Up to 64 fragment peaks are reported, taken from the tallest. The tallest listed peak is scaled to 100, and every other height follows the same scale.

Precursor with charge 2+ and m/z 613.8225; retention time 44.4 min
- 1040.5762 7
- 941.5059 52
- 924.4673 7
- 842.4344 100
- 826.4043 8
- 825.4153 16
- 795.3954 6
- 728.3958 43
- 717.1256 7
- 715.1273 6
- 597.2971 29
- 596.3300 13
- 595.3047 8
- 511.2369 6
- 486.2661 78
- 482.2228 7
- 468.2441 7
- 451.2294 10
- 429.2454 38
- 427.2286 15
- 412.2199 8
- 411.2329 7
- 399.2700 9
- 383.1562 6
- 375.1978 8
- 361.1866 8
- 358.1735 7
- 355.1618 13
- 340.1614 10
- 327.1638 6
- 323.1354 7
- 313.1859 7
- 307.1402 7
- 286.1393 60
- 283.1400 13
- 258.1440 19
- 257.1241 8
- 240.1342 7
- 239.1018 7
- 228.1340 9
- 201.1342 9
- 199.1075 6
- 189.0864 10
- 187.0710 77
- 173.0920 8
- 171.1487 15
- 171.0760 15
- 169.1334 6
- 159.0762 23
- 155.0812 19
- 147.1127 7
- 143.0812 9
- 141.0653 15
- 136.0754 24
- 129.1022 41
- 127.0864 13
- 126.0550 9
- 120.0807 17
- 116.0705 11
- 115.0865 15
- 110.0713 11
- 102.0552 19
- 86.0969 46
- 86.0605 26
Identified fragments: y1 147.11 | y4 429.25 | y5 486.27 | y7 728.40 | y8 842.43 | y9 941.51 | y10 1040.58 | b2 187.07 | b3 286.14 | y1-H2O 129.10 | y4-H2O 411.23 | y4-NH3 412.22 | y6-H2O 597.30 | y8-NH3 825.42 | b5-NH3 482.22 | b6-NH3 595.30 | a2 159.08 | a3 258.14 | int. GP-CO 127.09 | int. GP 155.08 | int. NI 228.13 | int. PGQ 283.14 | int. VVN 313.19 | int. GPGQ 340.16 | L/I immonium 86.10 | E immonium 102.06
Plausible peptides:
#1 GEVVNIEGPGQK, 0.99
Molecular formula: C52H87N15O19; Theoretical neutral mass: 1225.6303 Da; Mass error: +0.1 ppm; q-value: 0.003; From protein: Dentin sialophosphoprotein (DSPP, Q9NZW4); Measured neutral mass: 1225.630 Da

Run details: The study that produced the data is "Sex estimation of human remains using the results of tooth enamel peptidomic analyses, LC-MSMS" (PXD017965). Origin (species): Homo sapiens. Experimental condition: material: tooth enamel (archaeological remains). Digestion protocol: none (no protease). Source instrument: Q Exactive.